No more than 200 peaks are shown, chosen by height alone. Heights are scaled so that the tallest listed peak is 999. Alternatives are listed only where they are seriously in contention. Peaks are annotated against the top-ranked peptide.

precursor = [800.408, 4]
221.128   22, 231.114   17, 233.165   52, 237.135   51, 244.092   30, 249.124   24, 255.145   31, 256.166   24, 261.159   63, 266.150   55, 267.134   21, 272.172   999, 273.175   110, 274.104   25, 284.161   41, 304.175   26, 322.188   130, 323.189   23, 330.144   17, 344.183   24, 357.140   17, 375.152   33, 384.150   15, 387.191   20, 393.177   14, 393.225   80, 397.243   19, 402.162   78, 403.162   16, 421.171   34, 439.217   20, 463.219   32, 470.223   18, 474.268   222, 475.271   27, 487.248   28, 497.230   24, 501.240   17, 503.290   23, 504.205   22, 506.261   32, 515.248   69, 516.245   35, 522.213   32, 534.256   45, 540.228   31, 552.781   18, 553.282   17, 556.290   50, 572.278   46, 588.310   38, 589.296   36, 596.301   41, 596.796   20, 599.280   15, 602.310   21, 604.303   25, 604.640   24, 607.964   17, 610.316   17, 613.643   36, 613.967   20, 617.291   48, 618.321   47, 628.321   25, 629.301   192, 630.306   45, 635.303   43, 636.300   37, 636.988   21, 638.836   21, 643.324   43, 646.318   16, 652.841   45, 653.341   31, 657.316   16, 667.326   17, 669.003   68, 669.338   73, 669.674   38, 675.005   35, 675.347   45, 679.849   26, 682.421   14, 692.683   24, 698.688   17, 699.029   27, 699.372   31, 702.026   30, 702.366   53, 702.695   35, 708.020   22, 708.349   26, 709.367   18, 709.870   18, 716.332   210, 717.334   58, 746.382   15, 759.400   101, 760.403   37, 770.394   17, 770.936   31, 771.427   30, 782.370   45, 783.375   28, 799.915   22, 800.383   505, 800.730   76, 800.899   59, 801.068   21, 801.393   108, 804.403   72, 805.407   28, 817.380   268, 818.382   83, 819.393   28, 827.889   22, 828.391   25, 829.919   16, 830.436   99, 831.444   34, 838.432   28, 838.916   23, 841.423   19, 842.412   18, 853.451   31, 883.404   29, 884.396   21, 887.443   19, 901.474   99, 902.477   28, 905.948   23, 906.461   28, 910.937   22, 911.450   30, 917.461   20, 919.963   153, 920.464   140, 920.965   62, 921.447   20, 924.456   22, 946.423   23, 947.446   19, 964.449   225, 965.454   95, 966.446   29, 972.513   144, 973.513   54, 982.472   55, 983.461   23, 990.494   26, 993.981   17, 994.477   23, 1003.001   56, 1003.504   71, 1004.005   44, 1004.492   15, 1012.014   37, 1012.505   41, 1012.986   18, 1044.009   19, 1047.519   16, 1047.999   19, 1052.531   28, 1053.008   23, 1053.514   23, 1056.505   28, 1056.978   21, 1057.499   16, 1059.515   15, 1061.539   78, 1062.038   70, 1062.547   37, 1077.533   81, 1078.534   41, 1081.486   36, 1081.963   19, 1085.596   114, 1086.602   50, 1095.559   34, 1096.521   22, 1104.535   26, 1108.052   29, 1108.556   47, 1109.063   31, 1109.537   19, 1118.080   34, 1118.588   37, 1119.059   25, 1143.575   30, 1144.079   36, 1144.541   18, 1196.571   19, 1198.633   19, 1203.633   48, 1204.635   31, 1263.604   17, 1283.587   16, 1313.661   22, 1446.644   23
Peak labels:
ion	m/z
y2	272.172
y4	501.240
y5	572.278
y6	629.301
y7	716.332
y8	817.380
y9	964.449
y10	1077.533
b3	322.188
b4	393.225
b5	556.290
b6	643.324
b8	853.451
b10(2+)	552.781
b11	1203.633
b16(2+)	838.432
b17(2+)	919.963
b17(3+)	613.643
b19(2+)	1012.014
b19(3+)	675.005
b20(2+)	1061.539
b21(2+)	1118.080
y2-17	255.145
y10-18	1059.515
y25-17(2+)	1313.661
b3-18	304.175
b9-18	972.513
b16-17(2+)	829.919
b17-17(2+)	911.450
b19-18(2+)	1003.001
b20-18(2+)	1052.531
internal FT-28	221.128
internal FT-18	231.114
internal LF-28	233.165
internal FT	249.124
internal LF	261.159
internal PSV-18	266.150
internal DGT	274.104
internal PSV	284.161
internal SGAN	330.144
internal GTAY	393.177
internal PSVL	397.243
y2 isotope	273.175
b3 isotope	323.189
b10(2+) isotope	553.282
y6 isotope	630.306
y7 isotope	717.334
y8 isotope	818.382
b17(2+) isotope	920.464
b17(2+) 2nd isotope	920.965
y9 isotope	965.454
b9-18 isotope	973.513
b19-18(2+) isotope	1003.504
b19-18(2+) 2nd isotope	1004.005
b20(2+) isotope	1062.038
b20(2+) 2nd isotope	1062.547
y10 isotope	1078.534
b21(2+) isotope	1118.588
b11 isotope	1204.635
Best hit: ALHAYSPLHNVKDGTAYPSVLFTSGANDPR
Confidence: 99%
Other possibilities: none
Theoretical neutral mass: 3197.5894 Da
Bonds covered: 18 of 29
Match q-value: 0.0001
From protein: prolyl oligopeptidase (MXAN_3129, Q1D7P1)
Protein positions: 632-661
Measured neutral mass: 3197.603 Da
Order not shown by the fragments: A1-H3, P7-L8, H9-N10, K12-A16, P18-S19, N27-D28, P29-R30
Likely also present: SAQDIIAAAGIDPTTR/2 at m/z 800.42, with b4 402.162, y4 474.268, b5 515.248, y5 589.296, b7 699.372, y7 759.400, y8 830.436, y9 901.474, y11 1085.596

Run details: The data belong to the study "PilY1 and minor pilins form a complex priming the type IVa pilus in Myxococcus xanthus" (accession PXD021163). Derived from Myxococcus xanthus DK 1622. Cells lysed in 2% SLS at 95 °C, reduced (TCEP), alkylated (iodoacetamide), acetone precipitated, trypsin digested, C18 desalted; nanoLC C18 120 min gradient on Q Exactive Plus, data-dependent MS/MS, label-free quantification (iBAQ). Experimental condition: strain: DK1622 derivative. The proteins had been digested by trypsin.